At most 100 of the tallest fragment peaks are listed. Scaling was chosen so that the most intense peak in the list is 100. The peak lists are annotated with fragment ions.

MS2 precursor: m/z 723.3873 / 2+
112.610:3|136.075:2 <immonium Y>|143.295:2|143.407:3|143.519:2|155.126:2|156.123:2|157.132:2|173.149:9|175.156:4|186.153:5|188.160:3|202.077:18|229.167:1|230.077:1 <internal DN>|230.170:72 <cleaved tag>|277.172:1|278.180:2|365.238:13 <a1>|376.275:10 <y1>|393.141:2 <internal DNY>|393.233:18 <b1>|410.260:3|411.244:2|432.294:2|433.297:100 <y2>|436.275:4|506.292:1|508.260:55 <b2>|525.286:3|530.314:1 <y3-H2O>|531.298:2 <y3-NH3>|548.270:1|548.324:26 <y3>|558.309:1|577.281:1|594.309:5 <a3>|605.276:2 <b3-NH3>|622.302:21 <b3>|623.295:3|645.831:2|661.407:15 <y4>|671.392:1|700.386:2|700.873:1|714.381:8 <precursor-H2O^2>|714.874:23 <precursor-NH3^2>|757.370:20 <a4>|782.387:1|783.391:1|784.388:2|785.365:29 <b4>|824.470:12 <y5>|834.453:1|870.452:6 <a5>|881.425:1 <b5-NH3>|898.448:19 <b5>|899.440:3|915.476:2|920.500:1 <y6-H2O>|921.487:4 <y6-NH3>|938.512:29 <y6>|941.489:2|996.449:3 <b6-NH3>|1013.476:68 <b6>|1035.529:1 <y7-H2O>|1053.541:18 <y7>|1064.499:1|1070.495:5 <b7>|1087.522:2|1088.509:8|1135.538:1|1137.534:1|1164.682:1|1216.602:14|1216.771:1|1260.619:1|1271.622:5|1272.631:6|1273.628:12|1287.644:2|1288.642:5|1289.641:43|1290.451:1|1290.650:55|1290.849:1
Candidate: [TMT6plex]-YDNYIDGK[TMT6plex]
P(correct): 0.99
Other candidates: none
Elemental formula: C60[13C]8H102N12[15N]2O20; Monoisotopic mass: 1444.7604 Da; Mass error: -0.2 ppm; Share of listed intensity explained: 70%; Bond coverage: 7 of 7; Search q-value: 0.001

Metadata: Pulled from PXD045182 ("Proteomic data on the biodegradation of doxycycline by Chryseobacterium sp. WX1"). The sample originates from Chryseobacterium sp. P567. Recorded for this sample: strain: WX1; material: cells; time: 24 h; medium: doxycycline degradation medium. Digestion was done with trypsin. Tandem mass spectra were obtained on Orbitrap Exploris 480 by means of HCD fragmentation.